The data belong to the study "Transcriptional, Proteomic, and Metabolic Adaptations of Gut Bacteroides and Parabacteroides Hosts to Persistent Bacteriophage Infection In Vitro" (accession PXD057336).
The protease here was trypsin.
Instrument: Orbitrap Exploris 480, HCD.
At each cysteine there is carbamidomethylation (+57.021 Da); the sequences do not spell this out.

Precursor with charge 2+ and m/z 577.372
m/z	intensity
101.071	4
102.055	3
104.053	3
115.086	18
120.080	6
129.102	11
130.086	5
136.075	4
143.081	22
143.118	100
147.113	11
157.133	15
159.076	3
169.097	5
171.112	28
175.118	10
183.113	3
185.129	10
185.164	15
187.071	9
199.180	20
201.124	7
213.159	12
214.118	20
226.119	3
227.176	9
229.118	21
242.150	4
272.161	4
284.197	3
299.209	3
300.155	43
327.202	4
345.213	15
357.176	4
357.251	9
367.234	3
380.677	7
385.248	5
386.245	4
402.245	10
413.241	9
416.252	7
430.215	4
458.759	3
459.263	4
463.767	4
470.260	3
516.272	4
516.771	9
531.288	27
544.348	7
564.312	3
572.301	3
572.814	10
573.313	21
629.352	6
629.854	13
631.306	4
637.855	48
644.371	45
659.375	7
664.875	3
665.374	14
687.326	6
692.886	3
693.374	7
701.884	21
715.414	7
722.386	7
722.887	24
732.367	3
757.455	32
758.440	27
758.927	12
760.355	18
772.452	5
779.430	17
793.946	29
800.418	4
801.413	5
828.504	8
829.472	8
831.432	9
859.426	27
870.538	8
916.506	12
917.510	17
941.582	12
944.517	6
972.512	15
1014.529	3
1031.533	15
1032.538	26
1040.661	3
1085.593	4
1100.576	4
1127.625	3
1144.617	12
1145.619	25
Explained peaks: 147.113 [y1] | 357.251 [y3] | 715.414 [y6] | 828.504 [y7] | 941.582 [y8] | 1040.661 [y9] | 213.159 [b2] | 129.102 [y1-H2O] | 130.086 [y1-NH3] | 185.164 [a2] | 104.053 [Imm-M]
Peptide: IVILNLMPLK [fairly high, 85%]
Modifications: none; Molecular formula: C55H100N12O12S; Intensity explained: 8%; Bond coverage: 6 of 9; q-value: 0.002; Precursor neutral mass: 1152.729 Da